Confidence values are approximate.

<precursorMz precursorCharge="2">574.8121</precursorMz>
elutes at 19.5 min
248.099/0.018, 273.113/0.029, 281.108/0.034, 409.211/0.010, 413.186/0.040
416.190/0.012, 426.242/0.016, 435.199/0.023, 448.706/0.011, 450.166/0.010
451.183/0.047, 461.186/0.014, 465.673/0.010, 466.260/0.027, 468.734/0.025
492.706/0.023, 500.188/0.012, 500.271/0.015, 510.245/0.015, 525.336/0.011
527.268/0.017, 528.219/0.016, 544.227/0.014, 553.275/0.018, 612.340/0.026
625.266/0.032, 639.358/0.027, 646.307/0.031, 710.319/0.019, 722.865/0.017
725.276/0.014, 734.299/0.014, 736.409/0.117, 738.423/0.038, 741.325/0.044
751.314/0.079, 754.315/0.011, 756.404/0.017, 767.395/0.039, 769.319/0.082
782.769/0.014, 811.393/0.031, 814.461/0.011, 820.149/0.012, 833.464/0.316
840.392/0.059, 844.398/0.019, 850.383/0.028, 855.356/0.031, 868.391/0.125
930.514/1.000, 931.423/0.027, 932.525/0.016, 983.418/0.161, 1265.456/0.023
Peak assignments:
y4+: 426.242
y6+: 639.358
y7+: 736.409
y8+: 833.464
y9+: 930.514
Peptide matches:
1) AFPPPNVPGPR (99%)
Mods: none | Theoretical neutral mass: 1147.6138 Da | Matched intensity: 50% | Bond coverage: 5 of 10 | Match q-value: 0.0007 | Precursor neutral mass: 1147.610 Da | Cleavage: one end was not made by the enzyme | Stretches of unproven order: A1-F2, N6-V7, P8-R11

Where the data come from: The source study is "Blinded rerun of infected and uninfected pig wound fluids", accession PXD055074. The sample analysed here came from Sus scrofa domesticus. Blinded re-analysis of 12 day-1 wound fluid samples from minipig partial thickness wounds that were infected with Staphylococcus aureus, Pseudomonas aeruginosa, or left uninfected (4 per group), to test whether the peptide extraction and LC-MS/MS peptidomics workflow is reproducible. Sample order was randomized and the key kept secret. Wound fluid from dressings; 500 µg protein in 6 M urea/RapiGest, 30 kDa filtrate kept as peptidome, C18 spin column cleanup; Evosep One, 15 cm C18, 30 samples/day, timsTOF HT DDA-PASEF. The sample: material: wound fluid from dressing; time: 24 hours post infection (day 1); extract: endogenous peptides (30 kDa filtrate). Proteolysis was carried out with trypsin. Instrument of acquisition: timsTOF HT.